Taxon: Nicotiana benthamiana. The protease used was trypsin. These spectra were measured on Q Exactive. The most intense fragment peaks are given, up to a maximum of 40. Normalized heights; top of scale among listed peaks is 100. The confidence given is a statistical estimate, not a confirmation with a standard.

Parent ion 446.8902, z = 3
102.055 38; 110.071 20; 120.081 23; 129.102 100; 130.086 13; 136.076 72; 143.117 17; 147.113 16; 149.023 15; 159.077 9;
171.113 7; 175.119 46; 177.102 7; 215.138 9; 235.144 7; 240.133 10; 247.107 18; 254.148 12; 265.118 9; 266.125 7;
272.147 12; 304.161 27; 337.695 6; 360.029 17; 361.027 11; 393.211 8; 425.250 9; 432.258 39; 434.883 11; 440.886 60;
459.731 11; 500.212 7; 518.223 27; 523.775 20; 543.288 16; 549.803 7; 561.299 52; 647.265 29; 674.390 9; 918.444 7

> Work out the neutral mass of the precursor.
1337.649 Da [(m/z − 1.00728) × 3].

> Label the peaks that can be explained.
- imm(Y), 136.076
- parent-H2O³⁺, 440.886
- y(4), 561.299
- y(1), 175.119
- y(3), 432.258
- a(1), 102.055
- b(5)-H2O, 647.265
- y(2), 304.161
- b(4)-H2O, 518.223
- y(8)²⁺, 523.775
- y(4)-H2O, 543.288
- y(4)-H2O²⁺, 272.147
- y(7)²⁺, 459.731
- a(2), 265.118
- y(5), 674.390
- a(3), 393.211
- y(7), 918.444
- y(5)²⁺, 337.695

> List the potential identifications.
EYKDEIEKER - 0.99

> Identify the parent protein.
Senescence-specific cysteine protease SAG39 (LOC107774651, A0A1S3YCM0, Nicotiana tabacum), residues 48 to 57.

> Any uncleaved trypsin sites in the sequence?
Missed after K3 and K8; count 2.

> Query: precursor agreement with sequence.
The m/z should be 446.8894 in theory, so the error is +1.8 ppm.